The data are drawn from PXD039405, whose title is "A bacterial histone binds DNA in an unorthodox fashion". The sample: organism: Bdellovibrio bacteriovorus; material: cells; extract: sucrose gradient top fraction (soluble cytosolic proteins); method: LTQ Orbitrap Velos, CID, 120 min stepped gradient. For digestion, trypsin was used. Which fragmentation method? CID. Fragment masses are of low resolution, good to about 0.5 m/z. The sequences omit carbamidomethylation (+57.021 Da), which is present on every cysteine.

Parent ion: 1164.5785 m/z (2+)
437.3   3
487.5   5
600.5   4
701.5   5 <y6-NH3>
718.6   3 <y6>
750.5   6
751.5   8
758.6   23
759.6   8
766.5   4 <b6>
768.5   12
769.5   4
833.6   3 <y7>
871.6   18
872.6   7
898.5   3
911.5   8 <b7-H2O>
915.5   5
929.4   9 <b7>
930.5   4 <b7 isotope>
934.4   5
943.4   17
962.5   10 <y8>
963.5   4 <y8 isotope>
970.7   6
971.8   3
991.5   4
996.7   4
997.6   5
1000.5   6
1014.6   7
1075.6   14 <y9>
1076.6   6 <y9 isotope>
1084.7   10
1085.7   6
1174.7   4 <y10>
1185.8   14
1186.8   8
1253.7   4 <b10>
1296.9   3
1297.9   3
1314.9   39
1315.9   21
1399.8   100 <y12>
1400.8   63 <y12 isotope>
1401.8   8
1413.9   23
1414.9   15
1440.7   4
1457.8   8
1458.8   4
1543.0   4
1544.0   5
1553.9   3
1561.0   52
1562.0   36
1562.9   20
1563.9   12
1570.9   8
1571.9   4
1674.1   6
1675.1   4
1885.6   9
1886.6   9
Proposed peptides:
* IYTDCLYPQVIEDLTESLR - fairly confident
Modifications: only the fixed ones
Precursor error: +3.0 ppm
Cleavages seen: 7 of 18
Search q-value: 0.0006
Stretches of unproven order: I1-L6, P8-Q9, L14-R19